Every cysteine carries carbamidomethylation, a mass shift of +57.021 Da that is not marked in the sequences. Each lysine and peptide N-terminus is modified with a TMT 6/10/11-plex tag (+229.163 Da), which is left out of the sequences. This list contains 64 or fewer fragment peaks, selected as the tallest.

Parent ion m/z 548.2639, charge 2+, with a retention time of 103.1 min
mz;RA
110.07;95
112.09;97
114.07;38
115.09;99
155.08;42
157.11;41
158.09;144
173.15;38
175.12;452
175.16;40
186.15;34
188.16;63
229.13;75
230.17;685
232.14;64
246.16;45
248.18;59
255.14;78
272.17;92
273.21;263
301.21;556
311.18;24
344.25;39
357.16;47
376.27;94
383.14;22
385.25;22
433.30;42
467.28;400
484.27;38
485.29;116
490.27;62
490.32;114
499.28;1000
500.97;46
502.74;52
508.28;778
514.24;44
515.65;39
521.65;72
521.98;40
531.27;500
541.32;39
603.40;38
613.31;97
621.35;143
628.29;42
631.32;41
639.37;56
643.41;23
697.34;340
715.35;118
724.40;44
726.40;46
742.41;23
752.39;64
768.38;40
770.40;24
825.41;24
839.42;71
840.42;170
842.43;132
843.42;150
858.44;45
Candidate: APS(ph)PGMAR, near certain
Mods: phosphorylation on S3 | Molecular formula: C40[13C]4H76N12[15N]O15PS | Calculated monoisotopic mass: 1094.5147 Da | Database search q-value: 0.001 | Measured neutral mass: 1094.513 Da | Order not shown by the fragments: P2-S3, P4-M6
Annotated peaks: 499.28 -> p-H3PO4 2+, 230.17 -> cleaved tag, 301.21 -> b1, 531.27 -> y5, 175.12 -> y1, 467.28 -> b3-H3PO4, 697.34 -> y7-H3PO4, 273.21 -> a1, 158.09 -> y1-NH3, 621.35 -> b5-H3PO4, 112.09 -> imm(R-NH3), 229.13 -> y2-NH3, 752.39 -> b6-H3PO4, 357.16 -> int(PGMA), 246.16 -> y2, 514.24 -> y5-NH3, 155.08 -> int(PG), 157.11 -> y1-H2O

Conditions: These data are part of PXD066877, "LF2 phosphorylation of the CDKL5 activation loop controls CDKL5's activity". Source organism: Chlamydomonas reinhardtii. The peptides come from proteins digested with trypsin. Fragmented using HCD.